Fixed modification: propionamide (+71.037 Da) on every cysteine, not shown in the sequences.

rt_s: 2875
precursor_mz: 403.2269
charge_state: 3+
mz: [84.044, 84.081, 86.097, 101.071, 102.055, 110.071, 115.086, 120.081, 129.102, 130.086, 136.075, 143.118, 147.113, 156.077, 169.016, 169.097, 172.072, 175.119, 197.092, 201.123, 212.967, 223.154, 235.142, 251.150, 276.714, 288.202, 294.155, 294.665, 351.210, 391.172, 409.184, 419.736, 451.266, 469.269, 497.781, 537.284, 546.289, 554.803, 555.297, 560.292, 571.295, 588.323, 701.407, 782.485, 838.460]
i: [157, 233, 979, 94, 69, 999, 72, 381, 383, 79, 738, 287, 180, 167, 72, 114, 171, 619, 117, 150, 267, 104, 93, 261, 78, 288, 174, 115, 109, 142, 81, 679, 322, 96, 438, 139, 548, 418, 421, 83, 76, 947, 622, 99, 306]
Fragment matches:
mz,ion
175.119,y(1) +R
288.202,y(2) +L
451.266,y(3) +Y
588.323,y(4) +H
294.665,y(4)^2+
701.407,y(5) +L
351.210,y(5)^2+
838.460,y(6) +H
419.736,y(6)^2+
469.269,y(7)^2+ +V
497.781,y(8)^2+ +G
554.803,y(9)^2+ +N
571.295,y(4)-NH3
546.289,y(9)-NH3^2+
197.092,b(2)-NH3
172.072,int NG
223.154,int HL-CO
251.150,int HL
294.155,int GVH
86.097,imm L/I
110.071,imm H
136.075,imm Y
Best candidate: VNGVHLHYLR (secure)
Modifications: none; Intensity explained: 70%; Bond coverage: 9 of 9; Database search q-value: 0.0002; Species: Bos taurus; Observed mass: 1206.659 Da; Termini: one end was not made by the enzyme; Residues whose order the peaks leave open: none

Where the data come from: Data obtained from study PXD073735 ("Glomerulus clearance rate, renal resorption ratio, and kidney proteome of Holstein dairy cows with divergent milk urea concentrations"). This one is from Bos taurus. Conditions of this sample: strain: German Holstein; material: kidney cortex and medulla; medium: total mixed ration, 15% crude protein. The enzyme used for digestion was trypsin. Acquisition instrument: Q Exactive HF.